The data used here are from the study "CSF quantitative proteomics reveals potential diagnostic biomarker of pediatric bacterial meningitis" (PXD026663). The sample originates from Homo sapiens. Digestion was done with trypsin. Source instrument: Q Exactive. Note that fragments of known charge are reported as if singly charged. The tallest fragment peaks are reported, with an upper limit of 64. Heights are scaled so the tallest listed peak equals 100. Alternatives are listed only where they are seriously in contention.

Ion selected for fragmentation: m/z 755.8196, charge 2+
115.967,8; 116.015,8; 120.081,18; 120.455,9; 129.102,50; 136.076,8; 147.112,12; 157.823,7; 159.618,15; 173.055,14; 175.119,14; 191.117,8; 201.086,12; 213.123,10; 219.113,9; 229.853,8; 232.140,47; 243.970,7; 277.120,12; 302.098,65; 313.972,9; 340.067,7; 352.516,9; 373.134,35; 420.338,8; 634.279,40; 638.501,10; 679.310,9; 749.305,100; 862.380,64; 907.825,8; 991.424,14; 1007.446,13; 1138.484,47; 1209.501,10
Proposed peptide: DGEAFEIN(deam)GTEDGR
Certainty: 0.99
Mods: deamidation on N8
Monoisotopic mass: 1509.6219 Da
Share of listed intensity explained: 69%
Cleavages seen: 9 of 13
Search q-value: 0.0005
From protein: Neural cell adhesion molecule L1-like protein (CHL1, O00533)
Protein positions: 555-568
Measured neutral mass: 1509.625 Da
Order not shown by the fragments: D1-G2, G9-D12
Fragment annotation: 175.119 (y_1), 232.140 (y_2), 634.279 (y_6), 749.305 (y_7), 862.380 (y_8), 991.424 (y_9), 1138.484 (y_10), 173.055 (b_2), 302.098 (b_3), 373.134 (b_4), 191.117 (AF-CO internal), 201.086 (EA internal), 219.113 (AF internal), 277.120 (FE internal), 120.081 (imm F)